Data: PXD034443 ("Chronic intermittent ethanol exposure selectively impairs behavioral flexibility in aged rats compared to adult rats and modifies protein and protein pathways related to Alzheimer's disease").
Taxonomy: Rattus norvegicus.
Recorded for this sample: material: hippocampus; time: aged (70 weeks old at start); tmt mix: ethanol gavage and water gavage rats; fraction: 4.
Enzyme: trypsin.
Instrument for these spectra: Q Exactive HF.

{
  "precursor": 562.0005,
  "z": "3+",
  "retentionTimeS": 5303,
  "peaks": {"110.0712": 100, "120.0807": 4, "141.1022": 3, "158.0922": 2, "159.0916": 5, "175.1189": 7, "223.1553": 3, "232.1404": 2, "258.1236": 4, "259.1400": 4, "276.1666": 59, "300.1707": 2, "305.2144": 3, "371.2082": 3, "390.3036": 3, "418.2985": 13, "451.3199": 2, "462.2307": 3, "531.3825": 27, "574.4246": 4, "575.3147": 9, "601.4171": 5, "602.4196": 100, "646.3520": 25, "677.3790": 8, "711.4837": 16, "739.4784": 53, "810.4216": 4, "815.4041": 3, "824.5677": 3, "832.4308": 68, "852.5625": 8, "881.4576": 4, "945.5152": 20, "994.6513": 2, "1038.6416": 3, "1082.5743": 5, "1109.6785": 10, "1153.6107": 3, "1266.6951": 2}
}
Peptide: [+304.2071]-LLAHIWALADTR [99%]
Molecular formula: C72[13C]7H127N19[15N]2O19; Mass error: +0.2 ppm; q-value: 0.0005; Source protein: Epidermal growth factor receptor substrate 15-like 1 (Eps15l1, A0A8I6A726); Organism: Rattus norvegicus; Neutral mass: 1682.980 Da
What each peak is:
110.0712: imm(H)
158.0922: y1-NH3
159.0916: imm(W)
175.1189: y1
258.1236: internal-WA
259.1400: y2-NH3
276.1666: y2
300.1707: internal-IW
305.2144: whole tag
371.2082: internal-IWA
390.3036: a1
418.2985: b1
462.2307: y4
531.3825: b2
574.4246: a3
575.3147: y5
602.4196: b3
646.3520: y6
711.4837: a4
739.4784: b4
815.4041: y7-NH3
824.5677: a5
832.4308: y7
852.5625: b5
945.5152: y8
1038.6416: b6
1082.5743: y9
1109.6785: b7
1153.6107: y10
1266.6951: y11